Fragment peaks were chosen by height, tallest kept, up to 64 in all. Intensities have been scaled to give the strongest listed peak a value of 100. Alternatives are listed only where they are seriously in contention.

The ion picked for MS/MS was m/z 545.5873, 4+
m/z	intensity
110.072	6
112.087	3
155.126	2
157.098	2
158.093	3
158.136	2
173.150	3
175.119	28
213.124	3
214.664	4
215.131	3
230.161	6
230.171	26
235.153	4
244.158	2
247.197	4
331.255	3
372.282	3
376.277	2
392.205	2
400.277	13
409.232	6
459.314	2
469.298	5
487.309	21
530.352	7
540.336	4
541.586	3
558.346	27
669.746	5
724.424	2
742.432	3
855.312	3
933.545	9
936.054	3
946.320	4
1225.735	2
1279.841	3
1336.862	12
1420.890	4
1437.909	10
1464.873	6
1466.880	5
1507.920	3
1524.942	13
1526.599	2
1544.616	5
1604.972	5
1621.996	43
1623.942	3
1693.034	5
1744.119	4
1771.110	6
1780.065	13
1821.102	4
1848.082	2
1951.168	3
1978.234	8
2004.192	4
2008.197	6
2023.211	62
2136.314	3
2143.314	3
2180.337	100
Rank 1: (+229.16)-K(+42.01)SAPSTGGVK(+229.16)K(+229.16)PHR [0.90]
Formula: C88[13C]12H170N25[15N]3O25
Mass error: -0.2 ppm
From protein: Histone H3.3 (H3-3A, P84243)
Organism: Homo sapiens
Measured neutral mass: 2178.320 Da
Stretches of unproven order: G8-K11, P12-H13
Interpreted peaks: H immonium 110.072, R-NH3 immonium 112.087, internal GV 157.098, y1-NH3 158.093, y1 175.119, intact tag 230.171, b2-H2O++ 235.153, b2++ 244.158, a1 372.282, y3-NH3 392.205, b1 400.277, y3 409.232, a2 459.314, b2-H2O 469.298, b2 487.309, a3 530.352, b3-H2O 540.336, b3 558.346, b5-H2O 724.424, b5 742.432, y7 1279.841, y8 1336.862, y9-NH3 1420.890, y9 1437.909, y10-NH3 1507.920, y10 1524.942, y11-NH3 1604.972, y11 1621.996, y12 1693.034, b11 1771.110, y13 1780.065

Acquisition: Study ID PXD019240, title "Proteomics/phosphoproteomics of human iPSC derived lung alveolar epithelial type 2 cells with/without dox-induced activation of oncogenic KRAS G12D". Species: Homo sapiens. The sample: strain: iPSC line with NKX2-1 GFP and SFTPC tdTomato reporters; material: iPSC-derived alveolar epithelial type 2 cells; genotype: doxycycline-inducible KRAS G12D in AAVS1; extract: whole proteome; tmt mix: doxycycline vs vehicle. The protein sample was treated with trypsin for digestion. Instrument for these spectra: Q Exactive HF-X. Processing: isotope clusters collapsed and converted to charge 1; other peaks left as measured.